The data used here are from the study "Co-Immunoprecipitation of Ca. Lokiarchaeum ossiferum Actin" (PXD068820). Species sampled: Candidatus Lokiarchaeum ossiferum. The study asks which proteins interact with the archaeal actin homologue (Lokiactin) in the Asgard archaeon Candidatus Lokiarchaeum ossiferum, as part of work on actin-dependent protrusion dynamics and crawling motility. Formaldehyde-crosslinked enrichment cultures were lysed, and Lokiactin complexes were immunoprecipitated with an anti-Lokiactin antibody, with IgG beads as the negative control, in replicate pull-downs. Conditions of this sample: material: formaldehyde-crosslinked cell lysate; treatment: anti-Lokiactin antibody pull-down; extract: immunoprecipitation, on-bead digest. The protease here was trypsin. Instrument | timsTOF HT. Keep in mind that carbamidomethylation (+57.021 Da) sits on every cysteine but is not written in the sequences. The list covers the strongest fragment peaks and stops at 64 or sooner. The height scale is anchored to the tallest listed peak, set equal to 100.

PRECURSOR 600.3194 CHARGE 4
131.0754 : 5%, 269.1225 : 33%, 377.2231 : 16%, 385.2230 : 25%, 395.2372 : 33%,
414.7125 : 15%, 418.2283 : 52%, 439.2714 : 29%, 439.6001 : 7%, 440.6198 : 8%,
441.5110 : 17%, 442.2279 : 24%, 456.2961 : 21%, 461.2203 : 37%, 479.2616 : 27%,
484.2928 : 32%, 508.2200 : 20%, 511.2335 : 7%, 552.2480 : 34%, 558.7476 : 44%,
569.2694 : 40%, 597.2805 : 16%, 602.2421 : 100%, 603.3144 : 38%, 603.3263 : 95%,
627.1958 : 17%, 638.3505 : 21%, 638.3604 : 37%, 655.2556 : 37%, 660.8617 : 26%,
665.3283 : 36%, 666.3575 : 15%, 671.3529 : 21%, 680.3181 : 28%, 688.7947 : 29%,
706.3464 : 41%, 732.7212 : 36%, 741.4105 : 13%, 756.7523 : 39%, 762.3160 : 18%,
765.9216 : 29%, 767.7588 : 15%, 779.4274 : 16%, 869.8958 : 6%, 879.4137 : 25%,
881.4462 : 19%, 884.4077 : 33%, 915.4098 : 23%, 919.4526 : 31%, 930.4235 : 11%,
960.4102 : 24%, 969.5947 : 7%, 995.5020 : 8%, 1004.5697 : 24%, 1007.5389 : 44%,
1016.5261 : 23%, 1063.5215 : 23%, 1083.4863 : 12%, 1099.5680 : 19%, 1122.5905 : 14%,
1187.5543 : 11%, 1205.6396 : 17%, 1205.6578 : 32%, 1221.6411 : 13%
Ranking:
1) RDLVPGNEQAIPTDIIEDFKK - 90%
Modifications: none
Error: -2.3 ppm
Matched intensity: 18%
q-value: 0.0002
From protein: GTP-binding protein (NEF87_003528, A0ABY6HUQ5)
Location: 143-163
Precursor neutral mass: 2397.248 Da
Residues the ladder does not order: R1-L3, P5-G6, N7-E8, Q9-I11, P12-T13, D14-I15, I16-K21
Annotation: y10(2+) = 603.3263, y8 = 1007.5389, b6 = 638.3604, b4 = 484.2928, b3 = 385.2230, b10-17 = 1063.5215, b8 = 881.4462, y10 = 1205.6396, y6 = 779.4274